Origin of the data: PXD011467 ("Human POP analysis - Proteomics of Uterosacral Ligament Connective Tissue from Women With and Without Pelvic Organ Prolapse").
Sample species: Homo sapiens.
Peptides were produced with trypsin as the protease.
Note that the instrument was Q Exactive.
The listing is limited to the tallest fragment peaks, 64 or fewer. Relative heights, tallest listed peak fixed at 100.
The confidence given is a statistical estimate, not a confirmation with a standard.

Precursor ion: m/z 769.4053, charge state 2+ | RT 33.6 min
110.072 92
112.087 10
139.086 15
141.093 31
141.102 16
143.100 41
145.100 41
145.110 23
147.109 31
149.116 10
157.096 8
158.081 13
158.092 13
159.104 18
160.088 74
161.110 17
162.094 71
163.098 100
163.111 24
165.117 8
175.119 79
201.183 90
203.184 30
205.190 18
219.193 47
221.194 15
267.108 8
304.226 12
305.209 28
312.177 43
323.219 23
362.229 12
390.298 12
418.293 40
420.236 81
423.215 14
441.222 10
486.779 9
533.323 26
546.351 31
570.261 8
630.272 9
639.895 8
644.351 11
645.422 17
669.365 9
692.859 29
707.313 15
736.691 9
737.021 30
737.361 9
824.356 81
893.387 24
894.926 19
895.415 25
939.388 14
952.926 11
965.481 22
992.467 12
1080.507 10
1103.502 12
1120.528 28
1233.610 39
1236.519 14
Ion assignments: 175.12 y1 +R; 312.18 y2 +H; 441.22 y3 +E; 570.26 y4 +E; 707.31 y5 +H; 893.39 y6 +W; 992.47 y7 +V; 1120.53 y8 +Q; 418.29 b1 +(+304.21)-I; 546.35 b2 +Q; 645.42 b3 +V; 158.09 y1-NH3; 423.22 y3-H2O; 1103.50 y8-NH3; 390.30 a1; 110.07 immonium H; 112.09 immonium R-NH3
Peptide candidates: {"(+304.21)-IQVWHEEHR": "99%"}
Molecular formula: C62[13C]7H104N21[15N]O18; Calculated mass: 1536.8104 Da; Backbone bonds with an ion: 8 of 8; Neutral mass: 1536.796 Da; Residues whose order the peaks leave open: none